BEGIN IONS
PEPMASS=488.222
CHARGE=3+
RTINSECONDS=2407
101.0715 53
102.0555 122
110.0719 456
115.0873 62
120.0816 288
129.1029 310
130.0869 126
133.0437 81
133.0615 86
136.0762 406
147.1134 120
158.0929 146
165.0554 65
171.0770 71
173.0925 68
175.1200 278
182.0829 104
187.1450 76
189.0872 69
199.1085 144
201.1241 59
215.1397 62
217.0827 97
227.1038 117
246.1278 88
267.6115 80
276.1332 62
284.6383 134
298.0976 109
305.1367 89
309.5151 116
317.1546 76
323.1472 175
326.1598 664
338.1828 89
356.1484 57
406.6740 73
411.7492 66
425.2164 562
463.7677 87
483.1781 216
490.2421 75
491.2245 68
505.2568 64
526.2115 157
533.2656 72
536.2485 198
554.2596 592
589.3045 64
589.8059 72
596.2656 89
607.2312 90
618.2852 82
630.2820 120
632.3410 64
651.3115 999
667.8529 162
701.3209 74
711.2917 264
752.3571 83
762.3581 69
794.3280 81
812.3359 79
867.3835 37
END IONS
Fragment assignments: 102.0555 [imm E], 110.0719 [imm H], 133.0437 [imm C(cam)], 136.0762 [imm Y], 158.0929 [a2], 175.1200 [y1], 189.0872 [int(DT-CO)], 199.1085 [int(TP)], 217.0827 [int(DT)], 227.1038 [int(PE)], 298.0976 [int(HC[Carbamidomethyl])], 305.1367 [b3-H2O], 317.1546 [y5-H2O²⁺], 323.1472 [b3], 326.1598 [y5²⁺], 338.1828 [y2], 356.1484 [b6²⁺], 406.6740 [b7²⁺], 425.2164 [y3], 483.1781 [b4], 526.2115 [int(HC[Carbamidomethyl]ID)], 536.2485 [y4-H2O], 554.2596 [y4], 596.2656 [b5], 630.2820 [y10-H2O²⁺], 651.3115 [y5], 711.2917 [b6], 752.3571 [y6], 794.3280 [b7-H2O], 812.3359 [b7], 867.3835 [y7]
Sequences that fit: {"NAHC[Carbamidomethyl]IDTPESYR": "99%"}
Modifications: carbamidomethylation on C4; Elemental formula: C60H91N19O22S; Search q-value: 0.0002; Source protein: Uncharacterized protein (NEMVEDRAFT_v1g238064, A7RGF1); Protein's organism: Nematostella vectensis; Precursor neutral mass: 1461.644 Da; Stretches of unproven order: N1-H3

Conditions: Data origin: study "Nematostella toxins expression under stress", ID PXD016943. Organism of origin: Nematostella vectensis. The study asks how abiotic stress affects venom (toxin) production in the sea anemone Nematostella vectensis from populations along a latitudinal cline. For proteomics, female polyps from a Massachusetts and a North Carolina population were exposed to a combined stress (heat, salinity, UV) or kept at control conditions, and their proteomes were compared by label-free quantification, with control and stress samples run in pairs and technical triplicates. The sample: material: whole polyps (3 females pooled); strain: North Carolina population; treatment: control (20 °C, normal conditions). Proteolysis was carried out with trypsin. MS2 spectra: HCD, acquired on Q Exactive.